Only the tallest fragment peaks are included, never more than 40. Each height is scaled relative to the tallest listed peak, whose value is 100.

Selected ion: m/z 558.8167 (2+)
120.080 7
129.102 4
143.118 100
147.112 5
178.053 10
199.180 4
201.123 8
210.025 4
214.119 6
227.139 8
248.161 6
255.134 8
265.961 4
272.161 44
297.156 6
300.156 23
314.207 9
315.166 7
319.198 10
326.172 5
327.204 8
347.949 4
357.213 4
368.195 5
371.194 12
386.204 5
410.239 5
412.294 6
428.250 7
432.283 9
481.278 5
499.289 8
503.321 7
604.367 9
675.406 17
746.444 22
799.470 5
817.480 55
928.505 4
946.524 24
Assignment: [Carbamidomethyl]-LEAAATALATK
Confidence: 0.70
Interpreted peaks: y1-H2O+ at 129.102, a1+ at 143.118, y1+ at 147.112, int(AAA) at 214.119, y2+ at 248.161, a2+ at 272.161, b2+ at 300.156, int(AAAT) at 315.166, y3+ at 319.198, int(ATAL) at 357.213, b3+ at 371.194, y4+ at 432.283, y5+ at 503.321, y6+ at 604.367, y7+ at 675.406, y8+ at 746.444, y9-H2O+ at 799.470, y9+ at 817.480, y10-H2O+ at 928.505, y10+ at 946.524

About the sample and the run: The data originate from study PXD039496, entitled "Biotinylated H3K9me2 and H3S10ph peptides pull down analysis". Sample species: Mus musculus. Sample details: strain: EGFP-SSC cell line; material: spermatogonial stem cell lysate; treatment: H3K9me2 peptide bait; time: 48 h differentiation co-culture; extract: biotin-streptavidin peptide pull-down, on-bead digest. Digestion of the proteins employed trypsin. Measured on Orbitrap Fusion Lumos. Fragments with a clear isotope pattern were recalculated as singly charged ions.